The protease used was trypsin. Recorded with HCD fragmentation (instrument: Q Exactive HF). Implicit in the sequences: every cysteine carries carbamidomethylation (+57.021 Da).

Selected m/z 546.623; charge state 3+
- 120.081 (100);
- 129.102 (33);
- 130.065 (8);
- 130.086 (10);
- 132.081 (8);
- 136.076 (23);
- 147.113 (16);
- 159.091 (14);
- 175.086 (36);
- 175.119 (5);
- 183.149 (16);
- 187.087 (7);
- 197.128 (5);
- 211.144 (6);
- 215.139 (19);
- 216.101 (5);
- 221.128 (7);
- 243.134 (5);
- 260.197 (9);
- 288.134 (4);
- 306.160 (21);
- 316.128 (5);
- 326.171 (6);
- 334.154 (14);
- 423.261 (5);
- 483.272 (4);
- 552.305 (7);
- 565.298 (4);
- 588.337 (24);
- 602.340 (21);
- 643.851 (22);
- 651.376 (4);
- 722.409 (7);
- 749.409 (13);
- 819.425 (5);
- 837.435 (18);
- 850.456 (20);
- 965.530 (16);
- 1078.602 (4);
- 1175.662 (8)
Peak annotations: 147.113 [y1+], 260.197 [y2+], 423.261 [y3+], 552.305 [y4+], 651.376 [y5+], 722.409 [y6+], 837.435 [y7+], 965.530 [y8+], 483.272 [y8++], 1175.662 [y10+], 588.337 [y10++], 334.154 [b2+], 129.102 [y1-H2O+], 130.086 [y1-NH3+], 819.425 [y7-H2O+], 643.851 [y11-H2O++], 306.160 [a2+], 183.149 [int PI-CO], 211.144 [int PI], 288.134 [int WE-CO], 316.128 [int WE], 120.081 [immonium F], 136.076 [immonium Y], 159.091 [immonium W]
Shortlist:
1) FWEPIKDAVEYLK | 99%
Elemental formula: C80H116N16O21
Matched intensity: 69%
Observed mass: 1636.847 Da